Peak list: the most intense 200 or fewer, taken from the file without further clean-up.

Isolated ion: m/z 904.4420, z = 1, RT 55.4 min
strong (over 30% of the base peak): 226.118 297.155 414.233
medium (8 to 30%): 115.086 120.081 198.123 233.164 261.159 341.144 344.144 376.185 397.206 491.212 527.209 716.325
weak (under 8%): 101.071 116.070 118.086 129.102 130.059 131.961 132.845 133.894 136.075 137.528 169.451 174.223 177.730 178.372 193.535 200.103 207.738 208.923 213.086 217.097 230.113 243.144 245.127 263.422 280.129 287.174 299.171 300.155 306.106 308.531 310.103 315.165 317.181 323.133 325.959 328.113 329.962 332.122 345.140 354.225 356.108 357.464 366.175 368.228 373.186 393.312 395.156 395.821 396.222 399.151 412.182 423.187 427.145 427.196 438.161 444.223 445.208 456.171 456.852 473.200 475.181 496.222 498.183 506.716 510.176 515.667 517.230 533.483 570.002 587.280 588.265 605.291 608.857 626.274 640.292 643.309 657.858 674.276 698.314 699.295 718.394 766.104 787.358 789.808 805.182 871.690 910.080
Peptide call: FLDDPQAV (99%)
PTMs: none; Precursor error: +1.0 ppm; Bonds covered: 6 of 7; Protein match: 26S proteasome non-ATPase regulatory subunit 1 (PSMD1, Q99460); Residues: 222-229; Observed mass: 903.435 Da; Stretches of unproven order: F1-L2
Peak labels: 414.233 [y4]; 297.155 [internal PQA]; 233.164 [a2]; 491.212 [b4]; 397.206 [y4-NH3]; 261.159 [b2]; 120.081 [imm F]; 376.185 [b3]; 344.144 [internal LDD]; 341.144 [internal DPQ]; 716.325 [b6]; 787.358 [b7]; 299.171 [y3-H2O]; 412.182 [internal DPQA]; 328.113 [internal DDP]; 456.171 [internal DDPQ]; 317.181 [y3]; 101.071 [imm Q]; 396.222 [y4-H2O]; 698.314 [b6-H2O]; 118.086 [y1]; 473.200 [b4-H2O]; 588.265 [b5]; 699.295 [b6-NH3]; 626.274 [y6-H2O]

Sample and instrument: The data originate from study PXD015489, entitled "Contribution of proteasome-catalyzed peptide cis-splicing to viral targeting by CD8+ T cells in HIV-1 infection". Taxonomy: Homo sapiens. Sample conditions: strain: C8166; material: T cell line cells; treatment: HIV-1 IIIB infection; extract: HLA class I-bound peptides (W6/32 immunoprecipitation). Undigested sample; no protease applied. The instrument used was Orbitrap Fusion Lumos.